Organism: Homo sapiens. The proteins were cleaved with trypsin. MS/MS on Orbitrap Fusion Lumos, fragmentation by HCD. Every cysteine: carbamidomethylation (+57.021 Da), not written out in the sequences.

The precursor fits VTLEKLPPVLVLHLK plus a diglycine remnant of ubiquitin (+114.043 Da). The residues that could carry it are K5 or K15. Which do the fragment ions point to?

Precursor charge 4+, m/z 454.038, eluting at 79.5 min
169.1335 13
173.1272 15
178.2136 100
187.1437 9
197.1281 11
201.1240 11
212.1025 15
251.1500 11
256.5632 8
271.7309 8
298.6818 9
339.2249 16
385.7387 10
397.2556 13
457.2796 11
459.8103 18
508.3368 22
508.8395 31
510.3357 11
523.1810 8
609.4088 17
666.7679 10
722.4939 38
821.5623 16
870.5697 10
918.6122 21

Site = K5; peptide = VTLEK(gg)LPPVLVLHLK. The evidence from y9(2+) at 508.3368, y6 at 722.4939 and y8 at 918.6122 fits K5 and not K15.

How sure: confident
Fragment assignments:
722.4939 → y6
508.3368 → y9(2+)
918.6122 → y8
459.8103 → y8(2+)
609.4088 → y5
339.2249 → y9(3+)
821.5623 → y7
173.1272 → a2
397.2556 → y3
169.1335 → internal PV-CO
201.1240 → b2
197.1281 → internal PV
251.1500 → internal LH
510.3357 → y4